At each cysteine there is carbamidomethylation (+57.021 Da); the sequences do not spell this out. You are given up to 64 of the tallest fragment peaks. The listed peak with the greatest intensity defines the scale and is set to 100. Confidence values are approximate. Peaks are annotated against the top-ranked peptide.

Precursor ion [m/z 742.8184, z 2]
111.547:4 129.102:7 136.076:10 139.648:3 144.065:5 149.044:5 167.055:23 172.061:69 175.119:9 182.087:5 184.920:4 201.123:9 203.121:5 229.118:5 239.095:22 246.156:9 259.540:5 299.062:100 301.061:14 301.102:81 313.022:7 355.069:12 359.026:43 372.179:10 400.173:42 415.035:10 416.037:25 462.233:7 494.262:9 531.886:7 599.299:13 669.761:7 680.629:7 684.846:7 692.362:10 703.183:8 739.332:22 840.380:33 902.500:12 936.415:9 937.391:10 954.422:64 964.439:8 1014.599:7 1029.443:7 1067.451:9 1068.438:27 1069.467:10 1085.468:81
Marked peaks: 175.119 = y1, 246.156 = y2, 462.233 = y4, 739.332 = y6, 840.380 = y7, 954.422 = y8, 1085.468 = y9, 172.061 = b1, 301.102 = b2, 400.173 = b3, 936.415 = y8-H2O, 937.391 = y8-NH3, 1067.451 = y9-H2O, 1068.438 = y9-NH3, 144.065 = a1, 372.179 = a3, 201.123 = internal EV-CO, 229.118 = internal EV, 136.076 = immonium Y
Proposed sequence: (ac)-EEVMNTNYSEAR, 0.99
PTMs: acetylation on the N-terminus
Chemical formula: C60H93N17O25S
Precursor error: -1.8 ppm
Share of listed intensity explained: 56%
Source protein: Transmembrane protein 51 (TMEM51, Q9NW97)
Neutral mass: 1483.622 Da

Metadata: Species of origin: Homo sapiens. Tandem mass spectra were obtained by HCD.